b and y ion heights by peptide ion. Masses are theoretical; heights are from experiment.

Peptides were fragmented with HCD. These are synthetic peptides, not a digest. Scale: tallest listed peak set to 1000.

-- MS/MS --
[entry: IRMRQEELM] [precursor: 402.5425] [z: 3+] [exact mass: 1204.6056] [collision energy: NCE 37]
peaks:
<peak mz="150.058" i="720"/> = y_1,
<peak mz="201.120" i="120"/> = b_3^2,
<peak mz="263.142" i="30"/> = y_2,
<peak mz="270.192" i="130"/> = b_2,
<peak mz="279.171" i="150"/> = b_4^2,
<peak mz="343.200" i="190"/> = b_5^2,
<peak mz="401.233" i="30"/> = b_3,
<peak mz="403.197" i="30"/> = y_6^2,
<peak mz="407.721" i="1000"/> = b_6^2,
<peak mz="472.243" i="940"/> = b_7^2,
<peak mz="557.334" i="60"/> = b_4,
<peak mz="814.435" i="50"/> = b_6,
<peak mz="943.478" i="40"/> = b_7

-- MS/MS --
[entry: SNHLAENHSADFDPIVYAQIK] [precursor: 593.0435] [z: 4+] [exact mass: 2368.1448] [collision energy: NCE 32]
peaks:
<peak mz="147.113" i="40"/> = y_1,
<peak mz="202.082" i="10"/> = b_2,
<peak mz="260.197" i="60"/> = y_2,
<peak mz="311.682" i="20"/> = y_5^2,
<peak mz="339.141" i="110"/> = b_3,
<peak mz="361.216" i="20"/> = y_6^2,
<peak mz="388.255" i="40"/> = y_3,
<peak mz="452.225" i="80"/> = b_4,
<peak mz="459.293" i="160"/> = y_4,
<peak mz="466.284" i="50"/> = y_8^2,
<peak mz="480.204" i="10"/> = b_13^3,
<peak mz="495.723" i="40"/> = b_9^2,
<peak mz="512.555" i="40"/> = b_14^3,
<peak mz="523.262" i="30"/> = b_5,
<peak mz="531.242" i="40"/> = b_10^2,
<peak mz="588.755" i="210"/> = b_11^2,
<peak mz="622.356" i="410"/> = y_5,
<peak mz="652.305" i="30"/> = b_6,
<peak mz="662.289" i="120"/> = b_12^2,
<peak mz="719.803" i="1000"/> = b_13^2,
<peak mz="721.424" i="590"/> = y_6,
<peak mz="766.348" i="20"/> = b_7,
<peak mz="768.329" i="220"/> = b_14^2,
<peak mz="824.871" i="40"/> = b_15^2,
<peak mz="834.508" i="40"/> = y_7,
<peak mz="903.407" i="20"/> = b_8,
<peak mz="931.561" i="20"/> = y_8,
<peak mz="1438.598" i="30"/> = b_13

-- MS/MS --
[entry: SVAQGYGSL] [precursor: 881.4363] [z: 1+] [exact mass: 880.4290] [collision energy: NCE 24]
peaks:
<peak mz="187.108" i="120"/> = b_2,
<peak mz="219.134" i="30"/> = y_2,
<peak mz="258.145" i="80"/> = b_3,
<peak mz="276.155" i="50"/> = y_3,
<peak mz="386.203" i="270"/> = b_4,
<peak mz="439.219" i="110"/> = y_4,
<peak mz="443.225" i="340"/> = b_5,
<peak mz="496.240" i="540"/> = y_5,
<peak mz="606.288" i="840"/> = b_6,
<peak mz="624.299" i="770"/> = y_6,
<peak mz="663.310" i="340"/> = b_7,
<peak mz="695.336" i="1000"/> = y_7,
<peak mz="750.342" i="510"/> = b_8

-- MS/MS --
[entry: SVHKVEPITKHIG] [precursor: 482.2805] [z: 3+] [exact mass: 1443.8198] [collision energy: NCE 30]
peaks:
<peak mz="187.108" i="283"/> = b_2,
<peak mz="189.123" i="294"/> = y_2,
<peak mz="324.167" i="304"/> = b_3,
<peak mz="326.182" i="631"/> = y_3,
<peak mz="340.690" i="152"/> = b_6^2,
<peak mz="383.235" i="1000"/> = y_7^2,
<peak mz="389.216" i="326"/> = b_7^2,
<peak mz="445.758" i="272"/> = b_8^2,
<peak mz="454.277" i="152"/> = y_4,
<peak mz="551.330" i="217"/> = b_5,
<peak mz="555.325" i="728"/> = y_5,
<peak mz="560.330" i="130"/> = b_10^2,
<peak mz="561.338" i="272"/> = y_10^2,
<peak mz="629.867" i="772"/> = y_11^2,
<peak mz="668.409" i="174"/> = y_6,
<peak mz="680.373" i="413"/> = b_6,
<peak mz="765.462" i="402"/> = y_7,
<peak mz="993.573" i="130"/> = y_9

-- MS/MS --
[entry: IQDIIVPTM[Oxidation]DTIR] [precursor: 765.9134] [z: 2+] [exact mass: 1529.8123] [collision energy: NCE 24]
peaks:
<peak mz="242.150" i="210"/> = b_2,
<peak mz="357.177" i="340"/> = b_3,
<peak mz="389.251" i="10"/> = y_3,
<peak mz="470.261" i="340"/> = b_4,
<peak mz="583.345" i="170"/> = b_5,
<peak mz="682.413" i="160"/> = b_6,
<peak mz="709.371" i="10"/> = y_12^2,
<peak mz="752.361" i="10"/> = y_6,
<peak mz="849.413" i="1000"/> = y_7,
<peak mz="948.482" i="480"/> = y_8,
<peak mz="1061.566" i="370"/> = y_9,
<peak mz="1174.650" i="70"/> = y_10,
<peak mz="1289.677" i="200"/> = y_11

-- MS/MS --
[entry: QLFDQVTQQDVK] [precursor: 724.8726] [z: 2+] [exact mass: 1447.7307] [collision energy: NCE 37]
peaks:
<peak mz="147.113" i="587"/> = y_1,
<peak mz="242.150" i="475"/> = b_2,
<peak mz="246.181" i="788"/> = y_2,
<peak mz="359.690" i="12"/> = y_6^2,
<peak mz="361.208" i="363"/> = y_3,
<peak mz="389.218" i="200"/> = b_3,
<peak mz="489.267" i="413"/> = y_4,
<peak mz="504.245" i="137"/> = b_4,
<peak mz="617.325" i="250"/> = y_5,
<peak mz="632.304" i="25"/> = b_5,
<peak mz="718.373" i="1000"/> = y_6,
<peak mz="817.441" i="400"/> = y_7,
<peak mz="945.500" i="150"/> = y_8,
<peak mz="1060.527" i="275"/> = y_9,
<peak mz="1207.595" i="250"/> = y_10,
<peak mz="1320.679" i="12"/> = y_11

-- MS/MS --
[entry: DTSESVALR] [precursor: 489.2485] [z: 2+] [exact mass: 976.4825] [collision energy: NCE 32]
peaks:
<peak mz="175.119" i="270"/> = y_1,
<peak mz="217.082" i="340"/> = b_2,
<peak mz="288.203" i="80"/> = y_2,
<peak mz="304.114" i="60"/> = b_3,
<peak mz="359.240" i="330"/> = y_3,
<peak mz="381.211" i="20"/> = y_7^2,
<peak mz="458.309" i="250"/> = y_4,
<peak mz="545.341" i="930"/> = y_5,
<peak mz="674.383" i="410"/> = y_6,
<peak mz="761.415" i="1000"/> = y_7

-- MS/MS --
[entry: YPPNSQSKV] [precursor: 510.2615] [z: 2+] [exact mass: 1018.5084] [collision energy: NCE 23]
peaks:
<peak mz="118.086" i="10"/> = y_1,
<peak mz="246.181" i="10"/> = y_2,
<peak mz="261.123" i="380"/> = b_2,
<peak mz="380.203" i="150"/> = y_7^2,
<peak mz="428.730" i="740"/> = y_8^2,
<peak mz="451.722" i="30"/> = b_8^2,
<peak mz="548.304" i="10"/> = y_5,
<peak mz="662.347" i="20"/> = y_6,
<peak mz="687.310" i="30"/> = b_6,
<peak mz="759.400" i="1000"/> = y_7,
<peak mz="774.342" i="40"/> = b_7,
<peak mz="856.452" i="60"/> = y_8,
<peak mz="902.437" i="20"/> = b_8

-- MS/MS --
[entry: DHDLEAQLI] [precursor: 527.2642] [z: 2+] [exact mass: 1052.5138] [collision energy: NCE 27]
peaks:
<peak mz="132.102" i="240"/> = y_1,
<peak mz="245.186" i="250"/> = y_2,
<peak mz="253.093" i="70"/> = b_2,
<peak mz="305.627" i="20"/> = b_5^2,
<peak mz="341.146" i="140"/> = b_6^2,
<peak mz="368.120" i="70"/> = b_3,
<peak mz="405.175" i="80"/> = b_7^2,
<peak mz="461.717" i="30"/> = b_8^2,
<peak mz="481.204" i="120"/> = b_4,
<peak mz="610.247" i="370"/> = b_5,
<peak mz="681.284" i="350"/> = b_6,
<peak mz="809.342" i="1000"/> = b_7,
<peak mz="922.427" i="200"/> = b_8